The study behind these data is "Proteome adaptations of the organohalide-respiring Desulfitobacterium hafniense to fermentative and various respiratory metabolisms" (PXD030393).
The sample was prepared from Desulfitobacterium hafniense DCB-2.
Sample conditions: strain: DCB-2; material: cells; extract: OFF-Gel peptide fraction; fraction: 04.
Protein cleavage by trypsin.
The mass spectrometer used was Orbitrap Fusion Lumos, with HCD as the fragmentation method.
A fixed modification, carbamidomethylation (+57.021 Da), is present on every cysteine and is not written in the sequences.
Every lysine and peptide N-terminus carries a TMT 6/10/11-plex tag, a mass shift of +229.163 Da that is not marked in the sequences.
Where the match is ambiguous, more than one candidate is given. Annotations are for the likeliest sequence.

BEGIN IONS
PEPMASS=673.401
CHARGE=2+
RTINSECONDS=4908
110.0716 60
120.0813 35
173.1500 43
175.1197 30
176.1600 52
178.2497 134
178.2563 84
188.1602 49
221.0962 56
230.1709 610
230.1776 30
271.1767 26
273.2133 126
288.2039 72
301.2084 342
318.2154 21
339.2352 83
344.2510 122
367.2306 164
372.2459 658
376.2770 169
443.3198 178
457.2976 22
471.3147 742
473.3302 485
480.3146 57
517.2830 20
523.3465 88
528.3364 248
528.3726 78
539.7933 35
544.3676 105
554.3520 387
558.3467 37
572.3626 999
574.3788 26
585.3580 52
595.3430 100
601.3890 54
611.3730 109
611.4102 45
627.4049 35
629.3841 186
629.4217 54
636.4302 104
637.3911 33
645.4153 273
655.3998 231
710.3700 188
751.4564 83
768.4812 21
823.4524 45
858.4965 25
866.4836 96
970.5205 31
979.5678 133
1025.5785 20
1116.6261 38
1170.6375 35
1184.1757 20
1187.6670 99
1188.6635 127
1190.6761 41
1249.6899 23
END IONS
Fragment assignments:
110.0716	imm H
120.0813	imm F
230.1709	whole tag
339.2352	a1
367.2306	b1
376.2770	y1
480.3146	b2
523.3465	y2
595.3430	b3
636.4302	y3
710.3700	b4
751.4564	y4
823.4524	b5
866.4836	y5
970.5205	b6
979.5678	y6
Possible sequences:
1. HIDDIFK | confident
Modified residues: only the fixed ones; Formula: C57[13C]8H102N12[15N]2O16; Monoisotopic mass: 1344.7807 Da; Explained intensity: 23%; Backbone bonds with an ion: 6 of 6; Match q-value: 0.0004; From protein: Adenylosuccinate lyase (Dhaf_4928, B8G0I6); Protein's organism: Desulfitobacterium hafniense; Precursor neutral mass: 1344.787 Da